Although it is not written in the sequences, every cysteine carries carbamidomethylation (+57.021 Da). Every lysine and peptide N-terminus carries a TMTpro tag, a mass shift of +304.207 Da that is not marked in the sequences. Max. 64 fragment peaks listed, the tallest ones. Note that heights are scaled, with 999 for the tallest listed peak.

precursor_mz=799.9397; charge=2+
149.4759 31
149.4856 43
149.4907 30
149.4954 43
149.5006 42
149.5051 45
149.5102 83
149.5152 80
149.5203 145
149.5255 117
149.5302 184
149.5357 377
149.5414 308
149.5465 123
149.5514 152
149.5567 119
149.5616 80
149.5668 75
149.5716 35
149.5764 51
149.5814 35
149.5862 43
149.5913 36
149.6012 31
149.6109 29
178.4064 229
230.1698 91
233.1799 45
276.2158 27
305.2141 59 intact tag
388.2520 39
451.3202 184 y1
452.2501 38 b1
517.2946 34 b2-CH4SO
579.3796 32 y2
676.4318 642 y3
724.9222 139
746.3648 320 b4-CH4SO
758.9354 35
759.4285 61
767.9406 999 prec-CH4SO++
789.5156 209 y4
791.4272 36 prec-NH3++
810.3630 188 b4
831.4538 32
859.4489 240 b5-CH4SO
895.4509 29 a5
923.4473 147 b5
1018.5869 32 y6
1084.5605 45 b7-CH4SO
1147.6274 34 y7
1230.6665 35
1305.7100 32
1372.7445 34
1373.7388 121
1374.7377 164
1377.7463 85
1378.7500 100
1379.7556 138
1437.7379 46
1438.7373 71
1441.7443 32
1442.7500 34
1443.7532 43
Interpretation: M(ox)ENDLPQK
Chance of being right: 0.99
Other contenders: none
Mass error: +1.1 ppm | Taxon: Homo sapiens | Observed mass: 1597.865 Da | Residues whose order the peaks leave open: N3-D4

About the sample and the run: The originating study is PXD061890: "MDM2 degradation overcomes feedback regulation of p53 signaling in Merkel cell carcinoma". Organism of origin: Homo sapiens. Proteins were proteolysed with trypsin. Instrument used: Orbitrap Fusion Lumos. Fragmentation used: HCD.